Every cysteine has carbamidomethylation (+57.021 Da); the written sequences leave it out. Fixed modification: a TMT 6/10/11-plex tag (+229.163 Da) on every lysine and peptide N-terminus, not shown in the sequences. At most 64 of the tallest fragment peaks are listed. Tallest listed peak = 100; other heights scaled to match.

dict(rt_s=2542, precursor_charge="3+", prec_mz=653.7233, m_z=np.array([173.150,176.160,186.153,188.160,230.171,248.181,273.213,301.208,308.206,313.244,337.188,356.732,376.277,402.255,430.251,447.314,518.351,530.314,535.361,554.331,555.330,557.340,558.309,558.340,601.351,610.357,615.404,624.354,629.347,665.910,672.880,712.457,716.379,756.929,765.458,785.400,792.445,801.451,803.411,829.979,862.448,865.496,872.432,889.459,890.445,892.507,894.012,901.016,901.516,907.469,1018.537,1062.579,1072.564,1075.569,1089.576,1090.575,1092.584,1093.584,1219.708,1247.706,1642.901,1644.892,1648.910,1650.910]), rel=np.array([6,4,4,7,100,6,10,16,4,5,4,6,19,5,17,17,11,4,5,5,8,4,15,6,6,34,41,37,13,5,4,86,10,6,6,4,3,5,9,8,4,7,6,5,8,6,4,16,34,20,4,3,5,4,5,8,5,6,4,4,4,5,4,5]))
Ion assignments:
y(1)	376.277
y(2)	447.314
y(3)	518.351
y(4)	615.404
y(4)^2	308.206
y(5)	712.457
y(5)^2	356.732
y(6)^2	535.361
y(9)^2	665.910
y(11)^2	765.458
y(12)^2	829.979
b(1)	301.208
b(2)	430.251
b(3)	558.309
b(4)	629.347
b(5)	716.379
b(6)	803.411
b(7)	890.445
b(8)	1247.706
b(8)^2	624.354
b(9)^2	672.880
b(11)^2	756.929
b(12)^2	792.445
b(6)-H2O	785.400
b(7)-H2O	872.432
a(1)	273.213
a(2)	402.255
a(3)	530.314
a(4)	601.351
a(7)	862.448
a(8)	1219.708
int(PPAA)	337.188
cleaved tag	230.171
Leading candidate: AEQASSSKPPAAK
Reliability: 99%
Formula: C77[13C]12H150N19[15N]3O26 | Mass error: +3.8 ppm | Intensity explained: 67% | Bond coverage: 12 of 12 | Neutral mass: 1958.148 Da

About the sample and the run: Taxon: Mus musculus. Experimental condition: material: spinal cord, Triton X-100 insoluble fraction; extract: 0.5% Triton X-100 insoluble fraction. Peptides were produced with trypsin as the protease. The instrument used was Orbitrap Fusion Lumos.